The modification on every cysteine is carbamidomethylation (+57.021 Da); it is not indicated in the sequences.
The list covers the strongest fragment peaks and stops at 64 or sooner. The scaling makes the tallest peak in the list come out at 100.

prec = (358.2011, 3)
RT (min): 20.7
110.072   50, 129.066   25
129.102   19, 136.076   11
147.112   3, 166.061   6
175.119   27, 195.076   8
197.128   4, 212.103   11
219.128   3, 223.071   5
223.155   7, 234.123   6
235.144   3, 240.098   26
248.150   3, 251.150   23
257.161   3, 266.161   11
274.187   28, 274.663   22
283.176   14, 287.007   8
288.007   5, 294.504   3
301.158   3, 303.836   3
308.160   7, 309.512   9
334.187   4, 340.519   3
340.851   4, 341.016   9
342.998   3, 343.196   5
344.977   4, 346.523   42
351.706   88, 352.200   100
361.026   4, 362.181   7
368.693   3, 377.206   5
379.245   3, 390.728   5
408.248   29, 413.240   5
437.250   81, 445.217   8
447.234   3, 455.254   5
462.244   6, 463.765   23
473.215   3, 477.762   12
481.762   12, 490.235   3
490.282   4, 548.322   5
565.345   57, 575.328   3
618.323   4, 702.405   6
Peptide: EQLHKYVR
Conf.: 99%
Alternative assignments: none
Modified residues: none; Monoisotopic mass: 1071.5825 Da; Precursor mass error: -1.0 ppm; Share of listed intensity explained: 68%; Bonds covered: 6 of 7; Taxon: Homo sapiens; Precursor neutral mass: 1071.581 Da; Order not shown by the fragments: E1-Q2
Peaks accounted for: 110.07 = immonium H, 136.08 = immonium Y, 175.12 = y1, 219.13 = y3++, 223.16 = int. LH-CO, 240.10 = b2-H2O, 251.15 = int. LH, 257.16 = y2-NH3, 266.16 = int. HK, 274.19 = y2, 274.66 = y4-NH3++, 283.18 = y4++, 343.20 = a3, 351.71 = y5++, 352.20 = prec-H2O+++, 379.25 = int. LHK, 408.25 = y6++, 437.25 = y3, 463.77 = y7-NH3++, 548.32 = y4-NH3, 565.35 = y4, 702.41 = y5

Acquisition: Species sampled: Homo sapiens. The protein sample was treated with trypsin for digestion. Fragmentation used: HCD.